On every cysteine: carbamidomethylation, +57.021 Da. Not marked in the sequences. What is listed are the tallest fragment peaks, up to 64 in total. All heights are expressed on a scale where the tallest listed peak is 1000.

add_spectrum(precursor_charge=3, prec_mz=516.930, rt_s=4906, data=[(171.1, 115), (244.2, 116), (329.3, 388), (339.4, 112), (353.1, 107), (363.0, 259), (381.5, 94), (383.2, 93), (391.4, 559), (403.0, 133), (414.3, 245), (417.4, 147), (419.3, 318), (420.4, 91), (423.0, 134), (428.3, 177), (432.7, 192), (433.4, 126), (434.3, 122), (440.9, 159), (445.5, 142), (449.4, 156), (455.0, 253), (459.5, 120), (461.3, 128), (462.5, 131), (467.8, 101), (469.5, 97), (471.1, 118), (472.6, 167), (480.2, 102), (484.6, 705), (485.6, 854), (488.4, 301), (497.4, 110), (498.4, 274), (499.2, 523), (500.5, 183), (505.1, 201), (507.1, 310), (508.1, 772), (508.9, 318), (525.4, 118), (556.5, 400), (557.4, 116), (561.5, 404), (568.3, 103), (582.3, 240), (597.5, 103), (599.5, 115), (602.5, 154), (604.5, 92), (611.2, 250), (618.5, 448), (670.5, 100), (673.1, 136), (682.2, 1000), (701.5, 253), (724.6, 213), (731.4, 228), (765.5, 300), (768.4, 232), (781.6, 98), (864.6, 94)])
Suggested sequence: GEP(ox)GPAGSVGPAGAVGPR (moderate, 65%); GEPGP(ox)AGSVGPAGAVGPR (very weak, 5%)
The doubt is over which residue is modified.
Labelled peaks under the best match: 329.3 -> y3; 428.3 -> y4; 499.2 -> y5; 556.5 -> y6; 724.6 -> y8; 781.6 -> y9; 391.4 -> y9^2+; 440.9 -> y10^2+; 484.6 -> y11^2+; 682.2 -> y16^2+; 525.4 -> b6; 582.3 -> b7; 768.4 -> b9; 497.4 -> b12^2+; 561.5 -> b14^2+; 611.2 -> b15^2+; 488.4 -> b12-H2O^2+; 557.4 -> y6 M+1

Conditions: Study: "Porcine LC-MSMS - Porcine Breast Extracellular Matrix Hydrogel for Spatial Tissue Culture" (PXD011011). The sample was sourced from Sus scrofa domesticus. Experimental condition: material: decellularized breast fatty tissue extracellular matrix. Digestion: trypsin. Instrument of acquisition: LTQ Orbitrap Elite. Fragment masses are of low resolution, good to about 0.5 m/z.